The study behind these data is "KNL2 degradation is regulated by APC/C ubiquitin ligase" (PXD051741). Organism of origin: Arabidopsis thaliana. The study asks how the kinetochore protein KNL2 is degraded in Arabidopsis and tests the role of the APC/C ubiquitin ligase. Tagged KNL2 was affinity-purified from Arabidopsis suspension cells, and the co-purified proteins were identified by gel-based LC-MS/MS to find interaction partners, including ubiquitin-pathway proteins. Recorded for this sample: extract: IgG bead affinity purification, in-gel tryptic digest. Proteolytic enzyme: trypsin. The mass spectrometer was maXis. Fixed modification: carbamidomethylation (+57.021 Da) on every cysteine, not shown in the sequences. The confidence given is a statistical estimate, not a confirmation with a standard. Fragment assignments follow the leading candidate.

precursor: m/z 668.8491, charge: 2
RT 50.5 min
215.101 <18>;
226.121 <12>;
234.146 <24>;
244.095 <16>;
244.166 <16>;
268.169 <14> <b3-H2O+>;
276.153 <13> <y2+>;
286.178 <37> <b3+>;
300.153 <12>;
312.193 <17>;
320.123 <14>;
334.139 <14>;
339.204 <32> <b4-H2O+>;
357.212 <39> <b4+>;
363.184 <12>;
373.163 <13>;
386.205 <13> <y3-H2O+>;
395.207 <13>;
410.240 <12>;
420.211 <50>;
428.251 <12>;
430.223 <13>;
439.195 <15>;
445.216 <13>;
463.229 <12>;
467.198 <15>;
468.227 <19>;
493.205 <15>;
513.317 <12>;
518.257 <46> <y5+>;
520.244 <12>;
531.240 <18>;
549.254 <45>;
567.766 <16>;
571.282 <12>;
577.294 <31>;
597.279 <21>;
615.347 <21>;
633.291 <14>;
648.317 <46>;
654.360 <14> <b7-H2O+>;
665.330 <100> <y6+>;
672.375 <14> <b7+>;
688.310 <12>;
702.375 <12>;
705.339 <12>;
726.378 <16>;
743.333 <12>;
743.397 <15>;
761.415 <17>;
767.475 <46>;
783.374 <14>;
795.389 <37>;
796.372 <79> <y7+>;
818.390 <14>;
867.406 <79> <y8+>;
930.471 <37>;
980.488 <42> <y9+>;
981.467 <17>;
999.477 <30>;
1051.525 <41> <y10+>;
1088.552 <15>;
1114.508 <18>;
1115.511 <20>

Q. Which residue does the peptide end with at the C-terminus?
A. Lysine (K)

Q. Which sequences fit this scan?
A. TALALAMFGGQEK, 0.99

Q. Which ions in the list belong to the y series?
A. y2, y5, y6, y7, y8, y9 and y10.

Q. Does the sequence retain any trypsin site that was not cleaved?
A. It has none.